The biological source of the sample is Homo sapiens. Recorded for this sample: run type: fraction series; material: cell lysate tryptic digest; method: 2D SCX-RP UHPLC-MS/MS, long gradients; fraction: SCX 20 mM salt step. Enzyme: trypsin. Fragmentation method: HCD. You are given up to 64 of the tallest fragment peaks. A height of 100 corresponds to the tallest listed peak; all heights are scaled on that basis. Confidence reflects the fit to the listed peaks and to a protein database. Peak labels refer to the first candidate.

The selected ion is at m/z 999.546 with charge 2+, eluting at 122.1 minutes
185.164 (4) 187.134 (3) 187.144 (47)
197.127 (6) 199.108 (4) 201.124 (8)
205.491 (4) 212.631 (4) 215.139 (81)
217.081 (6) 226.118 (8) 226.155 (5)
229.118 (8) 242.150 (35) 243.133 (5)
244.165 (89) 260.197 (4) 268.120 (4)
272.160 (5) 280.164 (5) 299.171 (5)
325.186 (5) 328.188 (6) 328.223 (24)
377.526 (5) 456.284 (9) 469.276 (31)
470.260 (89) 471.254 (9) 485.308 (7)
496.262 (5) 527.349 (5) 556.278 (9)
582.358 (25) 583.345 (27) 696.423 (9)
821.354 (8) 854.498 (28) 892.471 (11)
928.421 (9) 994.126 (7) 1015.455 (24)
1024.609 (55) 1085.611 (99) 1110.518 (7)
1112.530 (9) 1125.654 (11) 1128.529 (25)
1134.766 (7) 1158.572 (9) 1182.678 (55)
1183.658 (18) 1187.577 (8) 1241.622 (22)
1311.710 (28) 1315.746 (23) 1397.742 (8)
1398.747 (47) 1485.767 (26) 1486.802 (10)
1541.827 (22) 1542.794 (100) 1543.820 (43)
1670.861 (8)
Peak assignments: 244.165 -> y2 +PK; 470.260 -> y4 +PQ(deam); 583.345 -> y5 +L; 696.423 -> y6 +L; 854.498 -> y8 +SA; 1024.609 -> y10 +GL; 1125.654 -> y11 +T; 1182.678 -> y12 +G; 1311.710 -> y13 +E; 1398.747 -> y14 +S; 1485.767 -> y15 +S; 1542.794 -> y16 +G; 1670.861 -> y17 +Q; 892.471 -> y18 2+ +L; 215.139 -> b2 +TI; 328.223 -> b3 +L; 456.284 -> b4 +Q; 226.155 -> y2-H2O; 197.127 -> b2-H2O; 1397.742 -> b15-H2O; 187.144 -> a2; 201.124 -> int. LS; 217.081 -> int. SE; 242.150 -> int. LQ; 272.160 -> int. TGL; 299.171 -> int. LQG
ID: TILQGSSEGTGLSALLPQ(deam)PK
Probability correct: 0.99
Also possible: -
Monoisotopic mass: 1997.0681 Da
Protein match: Proline-rich protein PRCC (PRCC, Q92733)
Position in protein: 169-188
Taxon: Homo sapiens
Order not fixed by the main ion series: T1-I2, G11-L12, S13-A14, P17-Q18, P19-K20